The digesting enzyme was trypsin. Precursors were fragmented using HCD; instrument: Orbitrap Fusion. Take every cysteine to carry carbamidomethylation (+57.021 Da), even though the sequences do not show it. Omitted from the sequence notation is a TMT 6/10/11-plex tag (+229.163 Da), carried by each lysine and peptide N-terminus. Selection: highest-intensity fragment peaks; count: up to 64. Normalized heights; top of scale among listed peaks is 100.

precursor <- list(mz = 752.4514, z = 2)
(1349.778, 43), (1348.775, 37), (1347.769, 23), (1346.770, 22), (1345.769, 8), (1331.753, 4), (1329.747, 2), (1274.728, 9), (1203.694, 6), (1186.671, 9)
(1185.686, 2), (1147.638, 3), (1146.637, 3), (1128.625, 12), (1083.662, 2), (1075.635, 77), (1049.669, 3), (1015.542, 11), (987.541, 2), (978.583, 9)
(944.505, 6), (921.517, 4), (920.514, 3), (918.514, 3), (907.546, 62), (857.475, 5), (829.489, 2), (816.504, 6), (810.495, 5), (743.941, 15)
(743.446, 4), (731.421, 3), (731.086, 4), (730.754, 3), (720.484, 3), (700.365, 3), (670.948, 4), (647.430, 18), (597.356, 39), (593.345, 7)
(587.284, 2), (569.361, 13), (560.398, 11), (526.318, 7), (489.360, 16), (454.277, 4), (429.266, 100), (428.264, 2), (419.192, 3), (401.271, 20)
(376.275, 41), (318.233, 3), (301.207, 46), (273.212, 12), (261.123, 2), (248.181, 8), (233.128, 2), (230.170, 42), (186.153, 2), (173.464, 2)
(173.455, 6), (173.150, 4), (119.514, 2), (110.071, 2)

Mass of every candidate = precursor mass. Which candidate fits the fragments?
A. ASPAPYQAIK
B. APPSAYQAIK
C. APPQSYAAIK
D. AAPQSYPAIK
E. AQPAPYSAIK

Candidate E, AQPAPYSAIK.

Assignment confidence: 0.99
Fragment ions: 376.28: y1+ | 489.36: y2+ | 560.40: y3+ | 647.43: y4+ | 810.50: y5+ | 907.55: y6+ | 454.28: y6++ | 978.58: y7+ | 1075.64: y8+ | 1203.69: y9+ | 301.21: b1+ | 429.27: b2+ | 526.32: b3+ | 597.36: b4+ | 857.48: b6+ | 944.51: b7+ | 1015.54: b8+ | 1128.63: b9+ | 1185.69: y9-H2O+ | 1186.67: y9-NH3+ | 593.35: y9-H2O++ | 273.21: a1+ | 401.27: a2+ | 569.36: a4+ | 987.54: a8+ | 743.45: precursor-H2O++ | 743.94: precursor-NH3++ | 233.13: internal-PY-CO | 261.12: internal-PY | 419.19: internal-APYS | 587.28: internal-PAPYSA | 230.17: tag ion